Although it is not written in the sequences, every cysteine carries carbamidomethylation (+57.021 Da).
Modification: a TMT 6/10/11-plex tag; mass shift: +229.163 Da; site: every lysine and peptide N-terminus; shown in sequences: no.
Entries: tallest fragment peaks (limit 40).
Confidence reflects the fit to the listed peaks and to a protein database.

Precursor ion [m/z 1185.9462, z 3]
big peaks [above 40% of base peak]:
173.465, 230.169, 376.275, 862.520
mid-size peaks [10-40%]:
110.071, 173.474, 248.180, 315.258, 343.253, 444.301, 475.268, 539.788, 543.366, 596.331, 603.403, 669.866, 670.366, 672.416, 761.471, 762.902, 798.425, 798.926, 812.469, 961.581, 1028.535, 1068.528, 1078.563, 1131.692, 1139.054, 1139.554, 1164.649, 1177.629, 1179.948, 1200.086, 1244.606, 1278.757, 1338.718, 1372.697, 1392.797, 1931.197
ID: ITVGPDHELFWAMN[Deamidated]GAGHNFGIVTSANIK - 80%; else other - 20%
Observed mass: 3554.817 Da
Marked peaks:
intact tag	230.169
y1	376.275
y6	862.520
y7	961.581
b8^2	539.788
b19^2	1139.554
b9^2	596.331
y11	1392.797
y9	1131.692
y5	761.471
b6	812.469
b12^2 iso1	798.926
b1	343.253
y10	1278.757
b10^2 iso1	670.366
b7^2	475.268
b2	444.301
b10	1338.718
b8	1078.563
b11^2	762.902
b10^2	669.866
b12^2	798.425
immonium H	110.071
y23^2	1372.697
b3	543.366
precursor-H2O^3	1179.948
y3	603.403
a1	315.258

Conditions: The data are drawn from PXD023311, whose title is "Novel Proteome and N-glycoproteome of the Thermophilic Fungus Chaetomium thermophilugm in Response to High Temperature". Organism(s): Thermochaetoides thermophila. Experimental condition: strain: CGMCC 3.17990; material: mycelium; medium: CCM medium; time: 3 days growth; temperature: 30, 50 and 55 °C mixed in one TMT set; fraction: 18. Proteins were digested with trypsin. Fragmentation by HCD; spectra measured on Q Exactive Plus.